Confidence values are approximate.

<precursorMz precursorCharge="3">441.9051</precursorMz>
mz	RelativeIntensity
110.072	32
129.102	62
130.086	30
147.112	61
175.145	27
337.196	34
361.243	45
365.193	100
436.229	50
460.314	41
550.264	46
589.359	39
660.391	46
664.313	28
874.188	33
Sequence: HGGIANNAEVTIK, high, 99%
Formula: C56H94N18O19
Mass error: -0.6 ppm
Explained intensity: 91%
From protein: CTP synthase (pyrG, A0A4P9CAG8)
Position in protein: 317-329
Species: Eubacterium maltosivorans
Interpreted peaks: b4 365.193, y1-H2O 129.102, y1 147.112, b5 436.229, b6 550.264, y6 660.391, y3 361.243, y4 460.314, y5 589.359, a4 337.196, imm H 110.072, y1-NH3 130.086, b7 664.313

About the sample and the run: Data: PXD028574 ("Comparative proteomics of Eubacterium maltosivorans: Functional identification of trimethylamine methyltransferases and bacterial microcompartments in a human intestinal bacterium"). Source species: Eubacterium maltosivorans. Sample details: material: cells; medium: basal medium with 2.5 g/L peptone and 2.5 g/L yeast extract; treatment: carnitine; dose: 20 mM; time: late exponential phase. Proteins were proteolysed with trypsin. Instrument: Orbitrap Exploris 480; fragmentation: HCD.